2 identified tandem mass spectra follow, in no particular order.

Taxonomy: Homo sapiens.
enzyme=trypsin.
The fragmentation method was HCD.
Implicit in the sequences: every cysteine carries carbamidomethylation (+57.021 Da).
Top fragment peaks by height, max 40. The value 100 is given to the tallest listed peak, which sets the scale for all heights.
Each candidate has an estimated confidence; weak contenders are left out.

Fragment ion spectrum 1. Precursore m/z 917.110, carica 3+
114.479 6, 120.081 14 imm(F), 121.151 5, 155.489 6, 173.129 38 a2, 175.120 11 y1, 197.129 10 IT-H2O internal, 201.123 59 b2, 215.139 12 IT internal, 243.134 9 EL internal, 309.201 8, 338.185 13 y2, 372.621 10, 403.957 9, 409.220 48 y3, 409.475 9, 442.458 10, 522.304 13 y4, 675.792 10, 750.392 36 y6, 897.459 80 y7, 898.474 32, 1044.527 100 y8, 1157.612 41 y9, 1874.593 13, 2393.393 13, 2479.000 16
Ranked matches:
1) TVITADFDNDQELEIFFNNIAYR at M+1	fairly confident
Theoretical neutral mass: 2747.3079 Da; From protein: Cartilage acidic protein 1 (CRTAC1, Q9NQ79)

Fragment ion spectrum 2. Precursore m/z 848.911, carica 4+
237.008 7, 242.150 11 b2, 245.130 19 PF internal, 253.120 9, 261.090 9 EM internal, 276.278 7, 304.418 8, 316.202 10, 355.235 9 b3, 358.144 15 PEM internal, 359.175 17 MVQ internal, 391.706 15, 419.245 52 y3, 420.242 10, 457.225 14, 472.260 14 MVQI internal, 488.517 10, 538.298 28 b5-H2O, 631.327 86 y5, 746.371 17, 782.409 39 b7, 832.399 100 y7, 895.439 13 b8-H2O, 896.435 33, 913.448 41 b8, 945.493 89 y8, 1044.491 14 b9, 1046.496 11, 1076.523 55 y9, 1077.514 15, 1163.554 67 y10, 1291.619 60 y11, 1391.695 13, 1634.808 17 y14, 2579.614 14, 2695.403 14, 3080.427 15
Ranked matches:
1) QLLSNPEMMVQIMENPFVQSMLSNPDLMR	fairly confident
Theoretical neutral mass: 3391.6107 Da; From protein: Ubiquilin-1 (UBQLN1, Q9UMX0)